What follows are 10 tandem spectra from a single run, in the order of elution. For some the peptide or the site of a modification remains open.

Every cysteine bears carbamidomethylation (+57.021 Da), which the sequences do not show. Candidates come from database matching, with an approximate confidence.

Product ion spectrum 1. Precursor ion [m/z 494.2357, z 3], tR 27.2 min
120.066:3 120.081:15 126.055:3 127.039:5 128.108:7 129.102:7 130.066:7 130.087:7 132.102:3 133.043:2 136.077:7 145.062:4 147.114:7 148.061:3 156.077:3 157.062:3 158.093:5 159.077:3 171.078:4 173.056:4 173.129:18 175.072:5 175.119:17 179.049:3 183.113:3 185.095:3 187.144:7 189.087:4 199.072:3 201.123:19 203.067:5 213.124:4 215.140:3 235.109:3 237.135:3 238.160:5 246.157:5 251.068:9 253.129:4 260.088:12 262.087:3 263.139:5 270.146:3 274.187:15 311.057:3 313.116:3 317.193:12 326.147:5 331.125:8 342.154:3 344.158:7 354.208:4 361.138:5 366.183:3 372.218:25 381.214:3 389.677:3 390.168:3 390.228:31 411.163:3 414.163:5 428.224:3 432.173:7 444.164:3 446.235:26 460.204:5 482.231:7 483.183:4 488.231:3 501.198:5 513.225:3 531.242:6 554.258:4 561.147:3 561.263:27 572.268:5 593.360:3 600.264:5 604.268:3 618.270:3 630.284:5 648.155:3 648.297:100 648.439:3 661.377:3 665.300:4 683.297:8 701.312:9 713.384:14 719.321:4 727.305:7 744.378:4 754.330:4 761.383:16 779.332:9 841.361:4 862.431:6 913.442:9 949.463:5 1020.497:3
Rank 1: VTSGDASTISDEAAR selected as M+1 - 99%
Formula: C58H98N18O27; Explained intensity: 51%; Protein: Cell wall mannoprotein 1 (AO090023000804, Q2UGK8); Stretches of unproven order: V1-T2, S3-D5
What each peak is: 145.062 is SG internal, 158.093 is y1-NH3, 159.077 is AS internal, 171.078 is TS-H2O internal, 173.056 is GD internal, 173.129 is a2, 175.072 is SD-CO internal, 175.119 is y1, 183.113 is b2-H2O, 187.144 is TI-CO internal, 189.087 is TS internal, 201.123 is b2, 203.067 is SD internal, 215.140 is TI internal, 246.157 is y2, 260.088 is SGD internal, 270.146 is b3-H2O, 317.193 is y3, 331.125 is SGDA internal, 361.138 is TSGD internal, 428.224 is y4-H2O, 446.235 is y4, 460.204 is b5, 488.231 is precursor-NH3^3, 513.225 is b6-H2O, 531.242 is b6, 561.263 is y5, 600.264 is b7-H2O, 618.270 is b7, 630.284 is y6-H2O, 648.297 is y6, 701.312 is b8-H2O, 719.321 is b8, 761.383 is y7, 862.431 is y8, 949.463 is y9, 1020.497 is y10

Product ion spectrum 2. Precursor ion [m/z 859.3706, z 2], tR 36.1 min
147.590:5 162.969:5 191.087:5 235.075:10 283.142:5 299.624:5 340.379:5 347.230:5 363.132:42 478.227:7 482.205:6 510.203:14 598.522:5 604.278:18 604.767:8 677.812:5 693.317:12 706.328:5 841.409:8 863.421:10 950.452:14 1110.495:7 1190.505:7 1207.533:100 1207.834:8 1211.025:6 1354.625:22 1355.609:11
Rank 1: M(+15.99)SQFPCSGLSQSSER selected as M+1 - 99%
Formula: C68H109N21O27S2; Explained intensity: 76%; Protein: DNA, SC113 (AO090120000174, Q2U6M6); Stretches of unproven order: M1-S2, G8-L9, S10-Q11, S12-R15
What each peak is: 235.075 is b2, 363.132 is b3, 478.227 is y4, 482.205 is a4, 510.203 is b4, 604.278 is y11^2, 677.812 is y12^2, 693.317 is y6, 863.421 is y8, 950.452 is y9, 1110.495 is y10, 1190.505 is y11-NH3, 1207.533 is y11, 1354.625 is y12

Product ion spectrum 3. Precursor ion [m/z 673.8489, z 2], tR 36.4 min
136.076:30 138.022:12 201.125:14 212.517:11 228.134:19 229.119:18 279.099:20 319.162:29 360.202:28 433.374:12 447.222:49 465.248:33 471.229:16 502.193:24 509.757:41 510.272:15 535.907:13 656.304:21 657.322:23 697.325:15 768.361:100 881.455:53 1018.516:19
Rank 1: VEVHIASGSSGFR selected as M+1 - 90%
Formula: C58H92N18O19; Explained intensity: 48%; Protein: DNA, SC003 (AO090003000935, Q2UK66); Stretches of unproven order: V1-E2, S7-R13
What each peak is: 201.125 is a2, 229.119 is b2, 465.248 is b4, 509.757 is y10^2, 697.325 is y7, 768.361 is y8, 881.455 is y9, 1018.516 is y10

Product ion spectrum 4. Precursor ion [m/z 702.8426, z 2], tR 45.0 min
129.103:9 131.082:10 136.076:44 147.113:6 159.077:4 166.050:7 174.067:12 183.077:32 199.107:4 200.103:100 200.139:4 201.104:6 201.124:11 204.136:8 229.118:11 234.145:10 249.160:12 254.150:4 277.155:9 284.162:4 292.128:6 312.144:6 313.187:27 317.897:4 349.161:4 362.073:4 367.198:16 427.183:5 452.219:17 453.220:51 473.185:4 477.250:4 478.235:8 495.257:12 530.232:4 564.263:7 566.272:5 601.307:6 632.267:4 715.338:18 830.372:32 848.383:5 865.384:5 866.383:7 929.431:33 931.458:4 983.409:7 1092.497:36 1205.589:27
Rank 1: AQLYVN(+0.98)GYQYGK - 99%
Formula: C65H93N15O20; Explained intensity: 66%; Protein: Beta-galactosidase A (lacA, Q2UCU3); Stretches of unproven order: A1-Q2, G7-Y8
What each peak is: 129.103 is y1-H2O, 136.076 is immonium Y, 147.113 is y1, 183.077 is b2-NH3, 200.103 is b2, 201.104 is b2+i, 204.136 is y2, 249.160 is LY-CO internal, 277.155 is LY internal, 292.128 is YQ internal, 313.187 is b3, 367.198 is y3, 478.235 is y4-NH3, 495.257 is y4, 715.338 is y6, 830.372 is y7, 929.431 is y8, 1092.497 is y9, 1205.589 is y10

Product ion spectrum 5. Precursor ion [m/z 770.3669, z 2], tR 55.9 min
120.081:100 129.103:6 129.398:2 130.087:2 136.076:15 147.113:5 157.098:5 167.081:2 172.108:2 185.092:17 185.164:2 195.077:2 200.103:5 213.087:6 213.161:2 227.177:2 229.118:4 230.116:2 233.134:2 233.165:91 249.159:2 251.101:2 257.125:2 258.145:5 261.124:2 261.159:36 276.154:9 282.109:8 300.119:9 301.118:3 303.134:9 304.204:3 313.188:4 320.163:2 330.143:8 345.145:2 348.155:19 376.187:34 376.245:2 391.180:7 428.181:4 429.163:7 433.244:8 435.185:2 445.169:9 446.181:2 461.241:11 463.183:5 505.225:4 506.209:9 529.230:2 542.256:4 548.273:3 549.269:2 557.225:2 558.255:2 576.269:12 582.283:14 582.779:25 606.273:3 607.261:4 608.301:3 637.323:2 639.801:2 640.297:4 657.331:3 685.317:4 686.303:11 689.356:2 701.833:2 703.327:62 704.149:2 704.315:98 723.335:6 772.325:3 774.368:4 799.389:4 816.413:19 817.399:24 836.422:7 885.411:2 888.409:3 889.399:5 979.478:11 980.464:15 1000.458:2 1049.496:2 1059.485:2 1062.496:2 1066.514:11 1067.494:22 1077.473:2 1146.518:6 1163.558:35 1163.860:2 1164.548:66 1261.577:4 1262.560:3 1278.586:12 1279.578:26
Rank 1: FLDPSYLPTN(+0.98)DEK - 95%
Formula: C70H102N14O25; Explained intensity: 70%; Protein: Inactive AA13 family lytic polysaccharide monooxygenase (AA13, Q2U8Y3); Stretches of unproven order: F1-L2
What each peak is: 120.081 is immonium F, 129.103 is y1-H2O, 130.087 is y1-NH3, 136.076 is immonium Y, 147.113 is y1, 157.098 is PS-CO internal, 167.081 is PS-H2O internal, 185.092 is PS internal, 213.087 is DP internal, 229.118 is LD internal, 233.165 is a2, 251.101 is SY internal, 258.145 is y2-H2O, 261.159 is b2, 276.154 is y2, 282.109 is DPS-H2O internal, 300.119 is DPS internal, 348.155 is PSY internal, 376.187 is b3, 391.180 is y3, 429.163 is PTN(+0.98)D internal, 461.241 is PSYL internal, 463.183 is DPSY internal, 506.209 is y4, 542.256 is b5-H2O, 582.779 is y10^2, 607.261 is y5, 640.297 is y11^2, 686.303 is y6-H2O, 704.315 is y6, 723.335 is b6, 799.389 is y7-H2O, 817.399 is y7, 836.422 is b7, 980.464 is y8, 1049.496 is y9-H2O, 1067.494 is y9, 1146.518 is y10-H2O, 1164.548 is y10, 1261.577 is y11-H2O, 1262.560 is y11-NH3, 1279.578 is y11

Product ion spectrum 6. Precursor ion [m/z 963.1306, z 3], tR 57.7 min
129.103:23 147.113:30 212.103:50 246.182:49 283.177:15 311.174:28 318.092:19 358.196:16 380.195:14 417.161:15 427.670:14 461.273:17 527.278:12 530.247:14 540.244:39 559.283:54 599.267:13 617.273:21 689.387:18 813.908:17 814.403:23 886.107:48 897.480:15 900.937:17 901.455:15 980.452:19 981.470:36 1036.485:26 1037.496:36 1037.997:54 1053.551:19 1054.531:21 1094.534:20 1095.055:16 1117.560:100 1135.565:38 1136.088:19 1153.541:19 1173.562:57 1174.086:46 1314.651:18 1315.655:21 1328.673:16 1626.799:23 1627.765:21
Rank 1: DSDVLSPPGQCVQTVSVPPGGSTIVDM(+15.99)K selected as M+1 - 40% or DSDVLSPPGQCVQTVSVPP(+15.99)GGSTIVDMK selected as M+1 - 15%
Same sequence; the site is what is uncertain.
What each peak is (first sequence): 129.103 is y1-H2O, 147.113 is y1, 212.103 is PGG internal, 318.092 is b3, 380.195 is PPGQ internal, 417.161 is b4, 530.247 is b5, 559.283 is y11^2, 599.267 is b6-H2O, 617.273 is b6, 1117.560 is y11, 1135.565 is y22^2

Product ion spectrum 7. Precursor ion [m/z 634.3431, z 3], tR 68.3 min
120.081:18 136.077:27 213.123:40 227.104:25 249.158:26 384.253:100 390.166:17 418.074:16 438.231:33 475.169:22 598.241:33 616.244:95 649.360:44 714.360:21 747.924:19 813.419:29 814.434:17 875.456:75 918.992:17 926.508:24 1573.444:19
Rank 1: YINEPPVLVPEPEYIK selected as M+1 - 90%
Formula: C91H138N18O26; Explained intensity: 38%; Protein: DNA, SC011 (AO090011000198, Q2U128); Stretches of unproven order: Y1-V7, P10-E11, P12-K16
What each peak is: 136.077 is immonium Y, 249.158 is a2, 390.166 is PEY internal, 438.231 is y7^2, 649.360 is y5, 813.419 is b7, 875.456 is y7, 926.508 is b8

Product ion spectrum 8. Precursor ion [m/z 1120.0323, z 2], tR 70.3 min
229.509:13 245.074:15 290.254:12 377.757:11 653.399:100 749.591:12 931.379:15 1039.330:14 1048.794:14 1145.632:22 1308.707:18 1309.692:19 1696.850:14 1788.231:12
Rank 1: N(+0.98)EIANCDIYYSELPPLAQK - 75% or NEIAN(+0.98)CDIYYSELPPLAQK - 10%
Protein: Neutral protease 2 (AO090010000493, P46076)
What each peak is (first sequence): 245.074 is b2, 653.399 is y6, 931.379 is b8, 1145.632 is y10, 1308.707 is y11, 1696.850 is y14

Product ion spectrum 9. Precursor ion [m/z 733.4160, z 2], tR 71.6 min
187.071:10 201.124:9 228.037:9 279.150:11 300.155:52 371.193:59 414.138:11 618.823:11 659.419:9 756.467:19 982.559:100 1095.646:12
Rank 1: DALALPEPVQALTK - 90%
Formula: C66H112N16O21; Explained intensity: 84%; Protein: Cell wall mannoprotein 1 (AO090011000119, Q2U193); Stretches of unproven order: D1-A2, P6-E7, V9-K14
What each peak is: 187.071 is b2, 300.155 is b3, 371.193 is b4, 659.419 is y6, 756.467 is y7, 982.559 is y9, 1095.646 is y10

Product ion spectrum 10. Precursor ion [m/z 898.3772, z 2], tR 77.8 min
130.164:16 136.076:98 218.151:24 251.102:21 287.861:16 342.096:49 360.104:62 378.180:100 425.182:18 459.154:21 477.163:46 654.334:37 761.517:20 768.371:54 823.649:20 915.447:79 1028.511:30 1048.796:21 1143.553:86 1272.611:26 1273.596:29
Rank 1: EDDYEDLFNYICAK selected as M+1 - 99%
Formula: C79H111N17O29S; Explained intensity: 76%; Protein: 1,3-beta-glucanosyltransferase (AO090001000635, Q2UMT1); Stretches of unproven order: E1-D3, Y10-I11, A13-K14
What each peak is: 136.076 is immonium Y, 218.151 is y2, 342.096 is b3-H2O, 360.104 is b3, 378.180 is y3, 425.182 is FNY internal, 654.334 is y5, 768.371 is y6, 915.447 is y7, 1028.511 is y8, 1143.553 is y9, 1272.611 is y10

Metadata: The study's record names Lathyrus oleraceus and Aspergillus oryzae RIB40. Aqueous extracts of colonized peas; SDC lysis, TCEP/CAA reduction-alkylation, Lys-C/trypsin digestion, C18 cleanup; nanoLC C18 85 min gradient, Orbitrap Exploris 480 DDA HCD, technical triplicates. The sample: material: aqueous extract of colonized pea; time: 7 days; medium: whole yellow pea (solid-state fermentation). Enzyme: trypsin. Acquired on Orbitrap Exploris 480.